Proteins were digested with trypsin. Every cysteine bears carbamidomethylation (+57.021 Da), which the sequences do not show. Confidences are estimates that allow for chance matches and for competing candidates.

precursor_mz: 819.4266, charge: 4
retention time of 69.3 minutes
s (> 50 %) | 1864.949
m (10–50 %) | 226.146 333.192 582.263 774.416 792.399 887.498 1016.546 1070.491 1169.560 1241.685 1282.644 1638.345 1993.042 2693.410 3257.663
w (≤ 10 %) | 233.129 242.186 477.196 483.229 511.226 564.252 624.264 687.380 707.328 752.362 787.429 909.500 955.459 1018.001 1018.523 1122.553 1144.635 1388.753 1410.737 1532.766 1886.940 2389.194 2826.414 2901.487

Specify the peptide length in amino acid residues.
Length: 29 residues.

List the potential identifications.
TSGQHAPLYDVLKPYSEFPKEISGPTVWK (confidence 99%)

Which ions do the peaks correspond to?
internal-LK: 242.186
y2: 333.192
internal-PYSE: 477.196
a5: 483.229
b5: 511.226
b6-18: 564.252
b6: 582.263
internal-PYSEF: 624.264
y6: 687.380
y7: 774.416
b8: 792.399
y8: 887.498
b9: 955.459
y9: 1016.546
b10: 1070.491
y10: 1144.635
b11: 1169.560
y11: 1241.685
b12: 1282.644
y12: 1388.753
b13: 1410.737
y16: 1864.949
b17: 1886.940
y17: 1993.042
y23: 2693.410
b26-17: 2826.414

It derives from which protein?
TauD/TfdA-like domain-containing protein (SMACR_02737, A0A8S9A6P8), residues 38 to 66.

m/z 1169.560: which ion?
Peak m/z 1169.560 -> b11: the first 11 residues (TSGQHAPLYDV), charge 1+.

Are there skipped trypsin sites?
The number of missed sites is 1: after K20.

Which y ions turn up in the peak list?
y2, y6, y7, y8, y9, y10, y11, y12, y16, y17 and y23.